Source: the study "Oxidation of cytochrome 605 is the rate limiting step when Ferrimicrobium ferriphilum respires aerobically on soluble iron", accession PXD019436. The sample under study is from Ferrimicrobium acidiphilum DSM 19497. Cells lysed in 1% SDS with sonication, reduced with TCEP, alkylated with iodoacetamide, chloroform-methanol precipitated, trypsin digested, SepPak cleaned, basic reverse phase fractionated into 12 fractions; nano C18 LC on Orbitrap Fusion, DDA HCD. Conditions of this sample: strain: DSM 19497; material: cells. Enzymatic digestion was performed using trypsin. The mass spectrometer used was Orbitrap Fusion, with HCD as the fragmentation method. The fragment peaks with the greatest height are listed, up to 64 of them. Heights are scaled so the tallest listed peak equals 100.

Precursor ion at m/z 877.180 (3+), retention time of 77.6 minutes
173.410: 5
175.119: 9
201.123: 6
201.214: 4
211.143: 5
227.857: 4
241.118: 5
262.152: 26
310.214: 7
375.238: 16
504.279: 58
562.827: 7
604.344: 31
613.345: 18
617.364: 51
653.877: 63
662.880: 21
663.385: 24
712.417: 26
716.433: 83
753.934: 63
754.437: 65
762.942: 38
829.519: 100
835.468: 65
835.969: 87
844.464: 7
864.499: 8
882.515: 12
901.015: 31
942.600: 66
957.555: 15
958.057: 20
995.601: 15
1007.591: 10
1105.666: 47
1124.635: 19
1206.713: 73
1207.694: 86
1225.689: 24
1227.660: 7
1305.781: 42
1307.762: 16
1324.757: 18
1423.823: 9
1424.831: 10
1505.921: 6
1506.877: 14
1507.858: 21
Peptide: IPVPIFQSIETVVTYLIVLELSR
Probability: 98%
Could also be: none
Modified residues: none
Intensity explained: 50%
Bonds covered: 17 of 22
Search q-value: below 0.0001
Taxon: Ferrimicrobium acidiphilum
Fragment assignments: 175.119 (y1) | 201.123 (int SI) | 211.143 (b2) | 262.152 (y2) | 310.214 (b3) | 375.238 (y3) | 504.279 (y4) | 617.364 (y5) | 716.433 (y6) | 829.519 (y7) | 864.499 (b8-H2O) | 882.515 (b8) | 942.600 (y8) | 995.601 (b9) | 1105.666 (y9) | 1124.635 (b10) | 1206.713 (y10) | 1225.689 (b11) | 1305.781 (y11) | 1324.757 (b12) | 1423.823 (b13) | 1424.831 (b13 isotope) | 1507.858 (b14-NH3)